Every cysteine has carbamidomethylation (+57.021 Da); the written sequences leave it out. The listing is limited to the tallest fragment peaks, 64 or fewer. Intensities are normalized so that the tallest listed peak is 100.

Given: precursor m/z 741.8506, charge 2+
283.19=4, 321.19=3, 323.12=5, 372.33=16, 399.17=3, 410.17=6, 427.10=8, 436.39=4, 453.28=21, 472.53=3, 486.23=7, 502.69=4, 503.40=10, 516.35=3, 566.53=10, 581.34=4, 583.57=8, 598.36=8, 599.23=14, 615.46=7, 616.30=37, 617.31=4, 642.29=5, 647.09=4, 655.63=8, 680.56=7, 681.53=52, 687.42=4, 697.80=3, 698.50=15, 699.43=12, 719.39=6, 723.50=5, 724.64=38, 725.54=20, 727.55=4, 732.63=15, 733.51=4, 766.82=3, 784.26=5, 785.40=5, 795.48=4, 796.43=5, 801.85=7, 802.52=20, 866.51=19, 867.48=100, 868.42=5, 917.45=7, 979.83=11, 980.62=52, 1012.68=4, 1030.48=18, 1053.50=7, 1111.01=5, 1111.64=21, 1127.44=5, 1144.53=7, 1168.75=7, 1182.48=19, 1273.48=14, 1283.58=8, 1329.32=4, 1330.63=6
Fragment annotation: 453.28 (y4) | 566.53 (y5 +L) | 681.53 (y6 +D) | 867.48 (y7 +W) | 980.62 (y8 +L) | 1111.64 (y9 +M) | 1182.48 (y10 +A) | 372.33 (b4) | 503.40 (b5 +M) | 616.30 (b6 +L) | 802.52 (b7 +W) | 917.45 (b8 +D) | 1030.48 (b9 +L) | 1144.53 (b10 +N) | 1273.48 (b11 +E) | 1330.63 (b12 +G) | 321.19 (y3-H2O) | 436.39 (y4-NH3) | 283.19 (b3-H2O) | 486.23 (b5-NH3) | 598.36 (b6-H2O) | 599.23 (b6-NH3) | 785.40 (b7-NH3) | 1012.68 (b9-H2O) | 1127.44 (b10-NH3) | 617.31 (b6 isotope) | 868.42 (y7 isotope)
Possible peptides:
* DGQAMLWDLNEGK[Label:13C(6)]: 99%
Theoretical neutral mass: 1481.6916 Da
Explained intensity: 62%
Bond coverage: 10 of 12
Source protein: Small ribosomal subunit protein RACK1 (Rack1, P68040)
Taxon: Mus musculus

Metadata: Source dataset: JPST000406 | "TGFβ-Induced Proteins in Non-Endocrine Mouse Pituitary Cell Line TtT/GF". Sample origin: Mus musculus. Experimental condition: strain: TtT/GF; material: cultured cells; silac mix: vehicle (light) and TGFβ (heavy); fraction: fraction 1. The peptides come from proteins digested with trypsin. Acquisition was done on LTQ Orbitrap. Fragments were measured at unit resolution, so match them within 0.5 m/z.